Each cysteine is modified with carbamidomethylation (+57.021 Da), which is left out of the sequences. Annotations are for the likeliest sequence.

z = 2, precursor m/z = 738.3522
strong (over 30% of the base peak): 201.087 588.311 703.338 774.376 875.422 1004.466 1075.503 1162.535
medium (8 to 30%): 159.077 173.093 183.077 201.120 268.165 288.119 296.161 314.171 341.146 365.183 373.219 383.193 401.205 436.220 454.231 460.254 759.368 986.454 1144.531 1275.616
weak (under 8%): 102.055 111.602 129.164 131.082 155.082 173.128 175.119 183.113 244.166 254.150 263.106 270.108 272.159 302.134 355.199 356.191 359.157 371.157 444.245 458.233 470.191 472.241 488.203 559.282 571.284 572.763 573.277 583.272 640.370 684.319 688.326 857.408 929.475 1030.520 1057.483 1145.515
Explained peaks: a1+ at 102.055, int SA-CO at 131.082, int SA at 159.077, a2+ at 173.093, y1+ at 175.119, b2-H2O+ at 183.077, b2+ at 201.087, int ALS-H2O at 254.150, int SAE-H2O at 270.108, int ALS at 272.159, int SAE at 288.119, b3-H2O+ at 296.161, int AET at 302.134, b3+ at 314.171, y3-NH3+ at 356.191, y3+ at 373.219, b4-H2O+ at 383.193, b4+ at 401.205, a5+ at 444.245, b5-H2O+ at 454.231, y4+ at 460.254, b5+ at 472.241, y5-NH3+ at 571.284, y11-H2O++ at 572.763, b6-H2O+ at 583.272, y5+ at 588.311, b7-H2O+ at 684.319, y6+ at 703.338, y7+ at 774.376, y8-H2O+ at 857.408, y8+ at 875.422, y9-H2O+ at 986.454, y9+ at 1004.466, y10-H2O+ at 1057.483, y10+ at 1075.503, y11-H2O+ at 1144.531, y11-NH3+ at 1145.515, y11+ at 1162.535, y12+ at 1275.616
Top hit: EALSAETADQSPTR
Match probability: 0.99
Calculated monoisotopic mass: 1474.6900 Da
Error: -0.1 ppm
Explained intensity: 84%
Backbone bonds with an ion: 11 of 13
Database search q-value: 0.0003
Source protein: Threonylcarbamoyl-AMP synthase (YRDC, A0A8V0YIR7)
Species: Gallus gallus
Precursor neutral mass: 1474.690 Da
Order taken from the database: E1-A2, P12-T13

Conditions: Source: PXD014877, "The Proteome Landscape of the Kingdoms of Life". Sample conditions: organism: Gallus gallus; fraction: high-pH fraction 7. Proteins were proteolysed with trypsin. Measured on Q Exactive (HCD).